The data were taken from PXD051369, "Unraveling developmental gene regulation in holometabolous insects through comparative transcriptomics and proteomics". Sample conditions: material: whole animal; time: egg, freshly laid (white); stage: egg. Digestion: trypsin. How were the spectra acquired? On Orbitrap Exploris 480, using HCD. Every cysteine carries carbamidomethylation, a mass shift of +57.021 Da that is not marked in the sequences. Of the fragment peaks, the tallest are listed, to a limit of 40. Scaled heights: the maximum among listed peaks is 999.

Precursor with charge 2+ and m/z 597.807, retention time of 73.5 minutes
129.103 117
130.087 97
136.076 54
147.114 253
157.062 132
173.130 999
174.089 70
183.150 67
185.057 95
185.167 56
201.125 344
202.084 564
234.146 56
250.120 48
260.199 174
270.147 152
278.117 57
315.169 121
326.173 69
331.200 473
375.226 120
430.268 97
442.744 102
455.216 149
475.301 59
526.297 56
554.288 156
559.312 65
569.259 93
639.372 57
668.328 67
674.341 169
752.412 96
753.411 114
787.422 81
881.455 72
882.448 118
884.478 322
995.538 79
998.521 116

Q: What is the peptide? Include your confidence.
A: SNLENYVDIK
Match confidence: very strong
Close rivals: none in contention

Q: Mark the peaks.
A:
202.084: b2
147.114: y1
260.199: y2
554.288: y9²⁺
315.169: b3
375.226: y3
129.103: y1-H2O
130.087: y1-NH3
185.057: b2-NH3
174.089: a2
136.076: Y immonium

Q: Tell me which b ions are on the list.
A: b2 and b3.